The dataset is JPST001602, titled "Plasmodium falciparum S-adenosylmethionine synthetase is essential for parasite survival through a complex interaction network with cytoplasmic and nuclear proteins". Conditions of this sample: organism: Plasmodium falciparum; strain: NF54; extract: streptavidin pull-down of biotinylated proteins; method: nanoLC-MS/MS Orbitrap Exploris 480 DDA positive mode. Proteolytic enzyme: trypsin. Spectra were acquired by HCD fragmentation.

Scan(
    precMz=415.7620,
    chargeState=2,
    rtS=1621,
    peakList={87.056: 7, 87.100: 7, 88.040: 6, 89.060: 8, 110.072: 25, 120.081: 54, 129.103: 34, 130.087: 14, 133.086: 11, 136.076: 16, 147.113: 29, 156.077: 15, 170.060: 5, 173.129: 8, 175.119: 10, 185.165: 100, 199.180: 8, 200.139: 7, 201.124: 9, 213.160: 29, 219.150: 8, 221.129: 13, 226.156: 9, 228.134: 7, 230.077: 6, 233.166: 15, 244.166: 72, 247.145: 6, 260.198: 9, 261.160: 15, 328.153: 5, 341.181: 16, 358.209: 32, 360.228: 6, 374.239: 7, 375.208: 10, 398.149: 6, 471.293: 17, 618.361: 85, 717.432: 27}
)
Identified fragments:
- y1, 147.113
- y2, 244.166
- y3, 358.209
- y4, 471.293
- y5, 618.361
- y6, 717.432
- b2, 213.160
- b3, 360.228
- y1-H2O, 129.103
- y1-NH3, 130.087
- y2-H2O, 226.156
- y3-NH3, 341.181
- a2, 185.165
- internal IN-CO, 200.139
- internal VF-CO, 219.150
- internal IN, 228.134
- internal FI-CO, 233.166
- internal VF, 247.145
- internal FI, 261.160
- imm N, 87.056
- imm F, 120.081
Best match: IVFINPK (very strong, 99%)
Mods: none
Elemental formula: C41H67N9O9
Calculated mass: 829.5062 Da
Precursor mass error: +3.9 ppm
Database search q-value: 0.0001